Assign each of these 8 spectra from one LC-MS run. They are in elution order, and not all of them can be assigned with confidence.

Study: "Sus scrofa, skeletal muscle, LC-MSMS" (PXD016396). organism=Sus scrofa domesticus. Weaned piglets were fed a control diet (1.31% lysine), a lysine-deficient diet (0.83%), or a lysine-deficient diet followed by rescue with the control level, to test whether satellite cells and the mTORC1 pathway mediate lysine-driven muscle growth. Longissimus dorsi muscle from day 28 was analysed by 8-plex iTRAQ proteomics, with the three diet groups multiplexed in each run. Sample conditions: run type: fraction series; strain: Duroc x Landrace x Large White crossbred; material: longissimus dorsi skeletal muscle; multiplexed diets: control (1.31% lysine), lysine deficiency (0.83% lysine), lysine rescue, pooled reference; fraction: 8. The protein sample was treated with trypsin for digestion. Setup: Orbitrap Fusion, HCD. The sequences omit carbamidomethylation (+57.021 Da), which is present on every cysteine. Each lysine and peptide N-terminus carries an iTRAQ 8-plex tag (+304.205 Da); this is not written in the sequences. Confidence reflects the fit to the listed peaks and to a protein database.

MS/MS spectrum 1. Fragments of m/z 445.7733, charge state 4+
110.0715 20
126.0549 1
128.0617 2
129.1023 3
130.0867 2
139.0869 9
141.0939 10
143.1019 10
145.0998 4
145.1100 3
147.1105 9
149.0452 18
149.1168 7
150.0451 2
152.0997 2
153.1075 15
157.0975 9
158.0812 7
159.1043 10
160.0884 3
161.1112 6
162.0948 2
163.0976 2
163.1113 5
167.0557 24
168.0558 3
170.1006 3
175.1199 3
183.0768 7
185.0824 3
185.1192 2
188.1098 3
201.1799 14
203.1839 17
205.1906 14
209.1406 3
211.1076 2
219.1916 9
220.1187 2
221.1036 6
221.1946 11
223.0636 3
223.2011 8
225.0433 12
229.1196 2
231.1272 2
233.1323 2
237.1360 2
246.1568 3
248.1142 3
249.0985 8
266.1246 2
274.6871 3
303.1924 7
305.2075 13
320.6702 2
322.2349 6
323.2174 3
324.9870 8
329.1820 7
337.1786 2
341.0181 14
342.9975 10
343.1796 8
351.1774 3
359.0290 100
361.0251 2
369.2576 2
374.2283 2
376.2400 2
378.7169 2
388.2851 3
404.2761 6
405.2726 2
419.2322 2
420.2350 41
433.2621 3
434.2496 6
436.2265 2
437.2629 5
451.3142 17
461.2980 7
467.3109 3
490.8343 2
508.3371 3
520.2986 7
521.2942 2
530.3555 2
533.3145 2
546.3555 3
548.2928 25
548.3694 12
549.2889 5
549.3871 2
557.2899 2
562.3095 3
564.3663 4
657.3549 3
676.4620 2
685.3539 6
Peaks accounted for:
* 451.31 = y1+ +K
* 548.37 = y2+ +P
* 274.69 = y2++
* 490.83 = y3++ +K
* 420.24 = b1+ +D
* 548.29 = b2+ +Q
* 351.18 = b3++ +H[+15.9949]
* 530.36 = y2-H2O+
* 520.30 = a2+
* 110.07 = imm(H)
* 305.21 = cleaved tag
Top candidate: DQH[+15.9949]VKPK
Confidence in the match: 15%
Could also be: DQHVKP[+15.9949]K (10%)
The fragments leave the site open.

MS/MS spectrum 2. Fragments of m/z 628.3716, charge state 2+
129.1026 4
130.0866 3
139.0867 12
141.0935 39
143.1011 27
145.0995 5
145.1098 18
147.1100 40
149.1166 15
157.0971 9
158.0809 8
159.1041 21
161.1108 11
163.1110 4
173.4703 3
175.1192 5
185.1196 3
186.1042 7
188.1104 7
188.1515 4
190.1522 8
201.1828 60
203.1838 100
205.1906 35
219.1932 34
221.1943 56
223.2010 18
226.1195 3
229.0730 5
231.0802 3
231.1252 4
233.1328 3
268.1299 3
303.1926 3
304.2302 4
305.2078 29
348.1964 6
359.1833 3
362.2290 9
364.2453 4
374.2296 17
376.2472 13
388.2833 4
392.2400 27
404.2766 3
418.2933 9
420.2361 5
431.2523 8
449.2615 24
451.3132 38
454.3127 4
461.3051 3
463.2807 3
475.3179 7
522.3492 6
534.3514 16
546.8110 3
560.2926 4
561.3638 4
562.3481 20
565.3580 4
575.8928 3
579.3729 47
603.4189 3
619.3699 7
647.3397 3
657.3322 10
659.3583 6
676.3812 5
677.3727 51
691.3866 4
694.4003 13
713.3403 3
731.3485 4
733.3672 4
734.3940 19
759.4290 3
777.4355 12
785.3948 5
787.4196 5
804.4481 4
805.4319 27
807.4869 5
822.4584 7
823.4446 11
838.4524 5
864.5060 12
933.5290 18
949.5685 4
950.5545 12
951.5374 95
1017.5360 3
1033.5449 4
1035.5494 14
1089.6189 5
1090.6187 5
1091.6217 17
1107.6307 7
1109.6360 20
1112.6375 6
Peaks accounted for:
* 451.31 = y1+ +K
* 522.35 = y2+ +A
* 579.37 = y3+ +G
* 694.40 = y4+ +D
* 807.49 = y5+ +L
* 864.51 = y6+ +G
* 392.24 = b1+ +S
* 449.26 = b2+ +G
* 562.35 = b3+ +L
* 677.37 = b4+ +D
* 734.39 = b5+ +G
* 805.43 = b6+ +A
* 561.36 = y3-H2O+
* 676.38 = y4-H2O+
* 431.25 = b2-H2O+
* 659.36 = b4-H2O+
* 787.42 = b6-H2O+
* 364.25 = a1+
* 534.35 = a3+
* 777.44 = a6+
* 619.37 = prec-H2O++
Top candidate: SGLDGAK
Confidence in the match: 99%
Mass error: -8.5 ppm | Explained intensity: 26% | Protein: Alpha1 chain of type I collagen (COL1A1, A0A1S7J210) | Species: Sus scrofa | Cleavage: one end was not made by the enzyme | Order taken from the database: none

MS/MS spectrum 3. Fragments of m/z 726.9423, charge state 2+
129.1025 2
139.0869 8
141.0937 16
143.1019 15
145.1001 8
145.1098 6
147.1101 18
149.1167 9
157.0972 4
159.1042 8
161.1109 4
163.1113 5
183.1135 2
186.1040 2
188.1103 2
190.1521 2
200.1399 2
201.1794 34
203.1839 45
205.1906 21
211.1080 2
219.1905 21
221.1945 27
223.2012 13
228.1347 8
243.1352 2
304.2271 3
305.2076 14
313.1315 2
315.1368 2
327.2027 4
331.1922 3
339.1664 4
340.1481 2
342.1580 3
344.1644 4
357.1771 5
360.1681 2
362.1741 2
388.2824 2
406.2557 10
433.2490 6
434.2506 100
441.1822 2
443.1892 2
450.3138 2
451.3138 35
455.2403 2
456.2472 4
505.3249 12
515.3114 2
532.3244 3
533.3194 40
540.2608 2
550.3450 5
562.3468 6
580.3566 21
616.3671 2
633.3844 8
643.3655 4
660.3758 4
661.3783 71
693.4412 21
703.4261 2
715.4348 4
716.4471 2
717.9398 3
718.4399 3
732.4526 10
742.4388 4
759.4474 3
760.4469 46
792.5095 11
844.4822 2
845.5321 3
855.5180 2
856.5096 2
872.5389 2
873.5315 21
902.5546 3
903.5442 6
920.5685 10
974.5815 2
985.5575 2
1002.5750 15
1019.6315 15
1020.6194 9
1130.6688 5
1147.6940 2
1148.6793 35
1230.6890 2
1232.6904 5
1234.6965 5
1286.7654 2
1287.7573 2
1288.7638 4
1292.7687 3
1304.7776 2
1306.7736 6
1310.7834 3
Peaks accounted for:
* 451.31 = y1+ +K
* 580.36 = y2+ +E
* 693.44 = y3+ +I
* 792.51 = y4+ +V
* 920.57 = y5+ +Q
* 1019.63 = y6+ +V
* 434.25 = b1+ +E
* 533.32 = b2+ +V
* 661.38 = b3+ +Q
* 760.45 = b4+ +V
* 873.53 = b5+ +I
* 1002.58 = b6+ +E
* 562.35 = y2-H2O+
* 902.55 = y5-H2O+
* 903.54 = y5-NH3+
* 515.31 = b2-H2O+
* 643.37 = b3-H2O+
* 742.44 = b4-H2O+
* 855.52 = b5-H2O+
* 856.51 = b5-NH3+
* 985.56 = b6-NH3+
* 406.26 = a1+
* 505.32 = a2+
* 633.38 = a3+
* 732.45 = a4+
* 845.53 = a5+
* 974.58 = a6+
* 717.94 = prec-H2O++
* 718.44 = prec-NH3++
* 200.14 = internal VQ-CO
* 228.13 = internal VQ
* 327.20 = internal VQV
Top candidate: EVQVIEK
Confidence in the match: 99%
Mass error: -7.5 ppm | Explained intensity: 52% | Order taken from the database: none

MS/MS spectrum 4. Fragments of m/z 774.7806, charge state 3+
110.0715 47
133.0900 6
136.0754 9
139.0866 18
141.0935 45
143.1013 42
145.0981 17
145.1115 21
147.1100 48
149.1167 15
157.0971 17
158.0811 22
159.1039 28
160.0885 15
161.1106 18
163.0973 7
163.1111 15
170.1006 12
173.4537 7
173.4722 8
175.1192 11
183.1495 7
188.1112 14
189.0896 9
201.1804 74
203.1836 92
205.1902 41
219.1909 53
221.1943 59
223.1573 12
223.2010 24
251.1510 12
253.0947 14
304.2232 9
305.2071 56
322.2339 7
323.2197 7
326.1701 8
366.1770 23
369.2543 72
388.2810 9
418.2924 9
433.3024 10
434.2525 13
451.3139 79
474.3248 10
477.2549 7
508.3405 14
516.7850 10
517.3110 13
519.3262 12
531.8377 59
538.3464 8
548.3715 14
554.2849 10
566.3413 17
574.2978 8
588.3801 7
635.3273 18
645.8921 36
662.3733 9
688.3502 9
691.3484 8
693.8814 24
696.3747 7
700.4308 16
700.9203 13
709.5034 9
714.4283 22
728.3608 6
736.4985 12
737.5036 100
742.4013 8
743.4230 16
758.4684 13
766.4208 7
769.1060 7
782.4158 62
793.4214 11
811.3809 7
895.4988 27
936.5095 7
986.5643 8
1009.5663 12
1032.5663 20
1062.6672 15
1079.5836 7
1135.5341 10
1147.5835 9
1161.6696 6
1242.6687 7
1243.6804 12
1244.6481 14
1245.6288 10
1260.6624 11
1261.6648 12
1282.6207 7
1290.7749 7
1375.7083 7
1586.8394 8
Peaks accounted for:
* 451.31 = y1+ +K
* 566.34 = y2+ +D
* 782.42 = y4+ +SE
* 895.50 = y5+ +L
* 1032.57 = y6+ +H
* 516.79 = y6++
* 1147.58 = y7+ +D
* 574.30 = y7++
* 1260.66 = y8+ +I
* 1375.71 = y9+ +N[+0.9840]
* 688.35 = y9++
* 793.42 = y11++ +PL
* 737.50 = b1+ +K
* 369.25 = b1++
* 474.32 = b3++ +PL
* 1062.67 = b4+ +N[+0.9840]
* 531.84 = b4++
* 588.38 = b5++ +I
* 1290.77 = b6+ +D
* 645.89 = b6++
* 714.43 = b7++ +H
* 936.51 = b11++
* 433.30 = y1-H2O+
* 1242.67 = y8-H2O+
* 709.50 = a1+
* 769.11 = prec-NH3+++
* 1161.67 = prec++
* 326.17 = internal PLN[+0.9840]
* 366.18 = internal IDH
* 110.07 = imm(H)
* 1261.66 = y8+ isotope
Top candidate: KPLN[+0.9840]IDHLSEDK
Confidence in the match: 99%
Mass error: -6.8 ppm | Explained intensity: 37% | Protein: Troponin T, fast skeletal muscle (TNNT3, Q75NG9) | Species: Sus scrofa | Order taken from the database: P2-L3, S9-E10

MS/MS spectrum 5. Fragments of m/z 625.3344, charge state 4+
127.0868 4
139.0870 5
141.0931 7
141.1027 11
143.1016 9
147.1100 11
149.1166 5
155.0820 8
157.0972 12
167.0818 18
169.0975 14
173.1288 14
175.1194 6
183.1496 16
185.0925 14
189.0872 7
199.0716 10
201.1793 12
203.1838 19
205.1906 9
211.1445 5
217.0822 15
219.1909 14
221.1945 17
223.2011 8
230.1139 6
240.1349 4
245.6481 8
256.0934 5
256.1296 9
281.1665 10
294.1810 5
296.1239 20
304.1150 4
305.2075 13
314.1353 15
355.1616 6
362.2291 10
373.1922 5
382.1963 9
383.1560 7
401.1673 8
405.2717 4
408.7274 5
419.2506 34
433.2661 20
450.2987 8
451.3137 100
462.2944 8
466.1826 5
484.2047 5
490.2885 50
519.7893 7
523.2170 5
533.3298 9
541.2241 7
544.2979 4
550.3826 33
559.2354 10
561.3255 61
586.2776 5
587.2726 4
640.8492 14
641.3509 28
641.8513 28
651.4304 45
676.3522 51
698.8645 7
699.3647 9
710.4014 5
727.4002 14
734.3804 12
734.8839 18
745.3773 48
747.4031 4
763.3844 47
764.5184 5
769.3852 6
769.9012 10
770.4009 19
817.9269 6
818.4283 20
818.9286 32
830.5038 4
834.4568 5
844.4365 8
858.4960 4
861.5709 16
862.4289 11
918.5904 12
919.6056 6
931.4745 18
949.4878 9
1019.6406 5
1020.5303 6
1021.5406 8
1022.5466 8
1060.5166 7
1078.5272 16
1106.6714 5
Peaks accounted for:
* 451.31 = y1+ +K
* 550.38 = y2+ +V
* 651.43 = y3+ +T
* 764.52 = y4+ +I
* 861.57 = y5+ +P
* 918.59 = y6+ +G
* 1019.64 = y7+ +T
* 1106.67 = y8+ +S
* 710.40 = y11++ +PSE
* 818.43 = y13++ +SE
* 419.25 = b1+ +N
* 490.29 = b2+ +A
* 561.33 = b3+ +A
* 676.35 = b4+ +D
* 763.38 = b5+ +S
* 949.49 = b7+ +VS
* 1078.53 = b8+ +E
* 544.30 = b3-NH3+
* 745.38 = b5-H2O+
* 844.44 = b6-H2O+
* 931.47 = b7-H2O+
* 1060.52 = b8-H2O+
* 462.29 = a2+
* 533.33 = a3+
* 127.09 = internal GP-CO
* 155.08 = internal GP
* 157.10 = internal PS-CO
* 167.08 = internal PS-H2O
* 183.15 = internal PI-CO
* 185.09 = internal PS
* 189.09 = internal ST
* 199.07 = internal SE-H2O
* 211.14 = internal PI
* 217.08 = internal SE
* 256.13 = internal TGP
* 296.12 = internal SEP-H2O
* 314.14 = internal SEP
* 401.17 = internal SEPS
* 559.24 = internal PSESTG
* 818.93 = y13++ isotope
Top candidate: NAADSVSEPSESTGPITVK via the M+1 peak
Confidence in the match: 99%
Explained intensity: 59% | Order taken from the database: P9-E11

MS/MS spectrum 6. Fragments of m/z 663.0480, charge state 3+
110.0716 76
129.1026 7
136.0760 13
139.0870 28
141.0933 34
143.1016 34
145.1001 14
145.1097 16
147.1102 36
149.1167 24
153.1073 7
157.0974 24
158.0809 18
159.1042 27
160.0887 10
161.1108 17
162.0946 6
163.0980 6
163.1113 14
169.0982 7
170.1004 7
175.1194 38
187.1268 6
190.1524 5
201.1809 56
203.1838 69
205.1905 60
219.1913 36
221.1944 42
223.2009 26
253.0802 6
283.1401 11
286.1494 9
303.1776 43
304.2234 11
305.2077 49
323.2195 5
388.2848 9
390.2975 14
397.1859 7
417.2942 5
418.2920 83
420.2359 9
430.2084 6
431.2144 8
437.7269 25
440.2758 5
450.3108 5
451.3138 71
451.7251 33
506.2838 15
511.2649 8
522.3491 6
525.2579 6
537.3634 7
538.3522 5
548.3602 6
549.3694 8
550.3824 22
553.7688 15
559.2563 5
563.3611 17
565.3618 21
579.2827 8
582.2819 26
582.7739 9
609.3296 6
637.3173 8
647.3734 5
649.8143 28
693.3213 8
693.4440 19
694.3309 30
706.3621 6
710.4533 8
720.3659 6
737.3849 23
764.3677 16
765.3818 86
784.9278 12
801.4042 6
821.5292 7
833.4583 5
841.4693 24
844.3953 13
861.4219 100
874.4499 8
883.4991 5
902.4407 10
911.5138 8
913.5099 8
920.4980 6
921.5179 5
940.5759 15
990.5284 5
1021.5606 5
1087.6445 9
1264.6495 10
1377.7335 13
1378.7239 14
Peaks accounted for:
* 175.12 = y1+ +R
* 303.18 = y2+ +Q
* 579.28 = y4+ +FE
* 693.32 = y5+ +N
* 764.37 = y6+ +A
* 861.42 = y7+ +P
* 431.21 = y7++
* 647.37 = y8++ +K
* 784.93 = y10++ +FQ
* 418.29 = b1+ +L
* 565.36 = b2+ +F
* 563.36 = b4++ +QK
* 286.15 = y2-NH3+
* 844.40 = y7-NH3+
* 390.30 = a1+
* 537.36 = a2+
* 283.14 = internal PAN
* 430.21 = internal PANF
* 694.33 = y5+ isotope
Top candidate: LFQKPANFEQR via the M+1 peak
Confidence in the match: 99%
Explained intensity: 24% | Order taken from the database: F8-E9

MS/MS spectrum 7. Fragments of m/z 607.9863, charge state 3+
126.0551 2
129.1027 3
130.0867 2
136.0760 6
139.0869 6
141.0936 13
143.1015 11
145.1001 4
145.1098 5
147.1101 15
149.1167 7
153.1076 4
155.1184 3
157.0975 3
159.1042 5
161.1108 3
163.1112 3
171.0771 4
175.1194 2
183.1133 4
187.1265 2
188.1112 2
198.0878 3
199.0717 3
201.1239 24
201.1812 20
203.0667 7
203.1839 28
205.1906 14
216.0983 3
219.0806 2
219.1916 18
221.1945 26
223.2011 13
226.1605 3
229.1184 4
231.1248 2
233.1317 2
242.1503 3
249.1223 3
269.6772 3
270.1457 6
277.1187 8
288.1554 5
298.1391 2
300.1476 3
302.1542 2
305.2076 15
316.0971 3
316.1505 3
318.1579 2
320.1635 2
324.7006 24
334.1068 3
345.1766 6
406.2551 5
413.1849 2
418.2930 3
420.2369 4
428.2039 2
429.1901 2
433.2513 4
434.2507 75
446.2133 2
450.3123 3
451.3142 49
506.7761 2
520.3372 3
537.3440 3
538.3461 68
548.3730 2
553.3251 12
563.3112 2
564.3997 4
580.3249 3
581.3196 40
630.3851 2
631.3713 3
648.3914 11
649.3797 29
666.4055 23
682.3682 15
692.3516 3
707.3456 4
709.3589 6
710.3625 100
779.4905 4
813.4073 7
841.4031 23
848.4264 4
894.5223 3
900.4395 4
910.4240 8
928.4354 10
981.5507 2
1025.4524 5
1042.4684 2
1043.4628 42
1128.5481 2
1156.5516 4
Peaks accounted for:
* 451.31 = y1+ +K
* 226.16 = y1++
* 538.35 = y2+ +S
* 269.68 = y2++
* 666.41 = y3+ +Q
* 779.49 = y4+ +L
* 894.52 = y5+ +N[+0.9840]
* 981.55 = y6+ +S
* 434.25 = b1+ +E
* 581.32 = b2+ +F
* 710.36 = b3+ +E
* 841.40 = b4+ +M
* 928.44 = b5+ +S
* 1043.46 = b6+ +N[+0.9840]
* 1156.55 = b7+ +L
* 520.34 = y2-H2O+
* 648.39 = y3-H2O+
* 649.38 = y3-NH3+
* 324.70 = y3-H2O++
* 563.31 = b2-H2O+
* 692.35 = b3-H2O+
* 910.42 = b5-H2O+
* 1025.45 = b6-H2O+
* 406.26 = a1+
* 553.33 = a2+
* 682.37 = a3+
* 813.41 = a4+
* 900.44 = a5+
* 1128.55 = a7+
* 198.09 = internal QS-H2O
* 201.12 = internal N[+0.9840]L-CO
* 203.07 = internal SN[+0.9840]
* 216.10 = internal QS
* 219.08 = internal MS
* 229.12 = internal N[+0.9840]L
* 242.15 = internal LQ
* 249.12 = internal FE-CO
* 277.12 = internal FE
* 298.14 = internal SN[+0.9840]L-H2O
* 316.10 = internal MSN[+0.9840]-H2O
* 316.15 = internal SN[+0.9840]L
* 334.11 = internal MSN[+0.9840]
Top candidate: EFEMSN[+0.9840]LQSK
Confidence in the match: 99%
Mass error: -3.8 ppm | Explained intensity: 66% | Order taken from the database: none

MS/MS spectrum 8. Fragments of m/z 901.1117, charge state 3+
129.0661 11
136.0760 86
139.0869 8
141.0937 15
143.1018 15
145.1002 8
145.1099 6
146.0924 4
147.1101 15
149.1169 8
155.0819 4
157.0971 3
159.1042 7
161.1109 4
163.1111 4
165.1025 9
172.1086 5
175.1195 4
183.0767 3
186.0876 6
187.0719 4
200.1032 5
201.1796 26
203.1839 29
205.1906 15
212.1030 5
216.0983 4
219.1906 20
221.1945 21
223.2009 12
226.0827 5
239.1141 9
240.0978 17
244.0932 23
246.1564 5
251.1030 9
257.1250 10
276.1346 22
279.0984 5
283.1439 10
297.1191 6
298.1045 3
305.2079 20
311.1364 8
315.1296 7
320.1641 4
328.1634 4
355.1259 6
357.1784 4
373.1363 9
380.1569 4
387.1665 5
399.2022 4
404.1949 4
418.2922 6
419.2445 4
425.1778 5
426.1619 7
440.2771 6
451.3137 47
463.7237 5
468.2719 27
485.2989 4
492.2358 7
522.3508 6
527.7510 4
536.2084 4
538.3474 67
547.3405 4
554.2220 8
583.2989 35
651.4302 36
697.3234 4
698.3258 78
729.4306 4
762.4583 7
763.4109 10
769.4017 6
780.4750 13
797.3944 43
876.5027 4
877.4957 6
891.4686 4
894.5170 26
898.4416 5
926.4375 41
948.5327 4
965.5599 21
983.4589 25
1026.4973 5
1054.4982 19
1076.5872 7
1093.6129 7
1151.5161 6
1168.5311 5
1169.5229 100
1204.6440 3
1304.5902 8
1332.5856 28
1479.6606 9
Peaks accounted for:
* 451.31 = y1+ +K
* 538.35 = y2+ +S
* 651.43 = y3+ +L
* 780.48 = y4+ +E
* 894.52 = y5+ +N
* 965.56 = y6+ +A
* 1093.61 = y7+ +Q
* 468.27 = b1+ +Y
* 583.30 = b2+ +D
* 698.33 = b3+ +D
* 797.39 = b4+ +V
* 926.44 = b5+ +E
* 983.46 = b6+ +G
* 1054.50 = b7+ +A
* 1169.52 = b8+ +N[+0.9840]
* 1332.59 = b9+ +Y
* 1479.66 = b10+ +F
* 762.46 = y4-H2O+
* 876.50 = y5-H2O+
* 877.50 = y5-NH3+
* 948.53 = y6-NH3+
* 1076.59 = y7-NH3+
* 1204.64 = y8-NH3+
* 1151.52 = b8-H2O+
* 440.28 = a1+
* 769.40 = a4+
* 898.44 = a5+
* 1026.50 = a7+
* 1304.59 = a9+
* 129.07 = internal GA
* 172.11 = internal QA-CO
* 186.09 = internal AN
* 187.07 = internal EG
* 200.10 = internal QA
* 216.10 = internal NE-CO
* 226.08 = internal NE-H2O
* 244.09 = internal NE
* 251.10 = internal N[+0.9840]Y-CO
* 257.13 = internal QQ
* 276.13 = internal FQ
* 279.10 = internal N[+0.9840]Y
* 283.14 = internal YF-CO
* 297.12 = internal ANE-H2O
* 311.14 = internal YF
* 315.13 = internal ANE
* 357.18 = internal NEL
* 373.14 = internal EGAN[+0.9840]
* 426.16 = internal N[+0.9840]YF
* 554.22 = internal N[+0.9840]YFQ
* 136.08 = imm(Y)
Top candidate: YDDVEGAN[+0.9840]YFQQANELSK via the M+1 peak
Confidence in the match: 90%
Explained intensity: 70% | Order taken from the database: none